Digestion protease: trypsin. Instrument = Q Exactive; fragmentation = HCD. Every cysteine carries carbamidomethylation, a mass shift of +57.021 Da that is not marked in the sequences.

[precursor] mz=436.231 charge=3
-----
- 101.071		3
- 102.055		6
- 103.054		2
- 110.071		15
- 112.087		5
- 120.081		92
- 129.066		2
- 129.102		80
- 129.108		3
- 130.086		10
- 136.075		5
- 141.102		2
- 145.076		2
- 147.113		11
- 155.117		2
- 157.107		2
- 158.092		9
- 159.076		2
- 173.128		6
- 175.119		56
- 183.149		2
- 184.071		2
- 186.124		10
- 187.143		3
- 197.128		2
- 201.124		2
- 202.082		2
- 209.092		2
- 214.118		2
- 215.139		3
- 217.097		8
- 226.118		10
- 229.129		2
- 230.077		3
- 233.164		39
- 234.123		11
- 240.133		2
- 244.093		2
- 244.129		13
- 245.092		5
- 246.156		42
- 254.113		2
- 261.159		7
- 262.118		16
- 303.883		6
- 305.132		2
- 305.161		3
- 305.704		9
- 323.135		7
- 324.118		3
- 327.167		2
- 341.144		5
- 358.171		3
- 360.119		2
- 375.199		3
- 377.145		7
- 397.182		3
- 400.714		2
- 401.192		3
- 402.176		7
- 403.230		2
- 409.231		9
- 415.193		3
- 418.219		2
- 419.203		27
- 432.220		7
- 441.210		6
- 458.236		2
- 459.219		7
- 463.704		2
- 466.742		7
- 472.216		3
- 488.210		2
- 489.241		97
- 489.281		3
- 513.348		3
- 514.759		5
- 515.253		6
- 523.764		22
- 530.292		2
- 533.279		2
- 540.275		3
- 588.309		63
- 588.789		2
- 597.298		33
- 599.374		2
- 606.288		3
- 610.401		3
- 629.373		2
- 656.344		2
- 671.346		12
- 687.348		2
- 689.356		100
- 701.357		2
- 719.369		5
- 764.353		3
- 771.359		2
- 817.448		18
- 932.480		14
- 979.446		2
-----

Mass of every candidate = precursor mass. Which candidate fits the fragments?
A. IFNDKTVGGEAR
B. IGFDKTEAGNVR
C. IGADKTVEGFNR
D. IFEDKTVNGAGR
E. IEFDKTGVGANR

Selected: A, IFNDKTVGGEAR.

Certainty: 99%
Ions assigned: 175.119 (y1), 246.156 (y2), 432.220 (y4), 489.241 (y5), 588.309 (y6), 689.356 (y7), 817.448 (y8), 409.231 (y8 2+), 523.764 (y10 2+), 597.298 (y11 2+), 261.159 (b2), 375.199 (b3), 719.369 (b6), 932.480 (b9), 466.742 (b9 2+), 157.107 (y1-H2O), 158.092 (y1-NH3), 229.129 (y2-NH3), 415.193 (y4-NH3), 671.346 (y7-H2O), 514.759 (y10-H2O 2+), 515.253 (y10-NH3 2+), 588.789 (y11-NH3 2+), 472.216 (b4-H2O), 701.357 (b6-H2O), 400.714 (b7-H2O 2+), 458.236 (b9-NH3 2+), 233.164 (a2), 173.128 (int(TV-CO)), 201.124 (int(TV)), 202.082 (int(ND-CO)), 214.118 (int(VGG)), 230.077 (int(ND)), 234.123 (int(FN-CO)), 244.093 (int(GGE)), 244.129 (int(DK)), 262.118 (int(FN)), 358.171 (int(NDK)), 377.145 (int(FND)), 459.219 (int(NDKT)), 102.055 (imm E), 112.087 (imm R-NH3), 120.081 (imm F)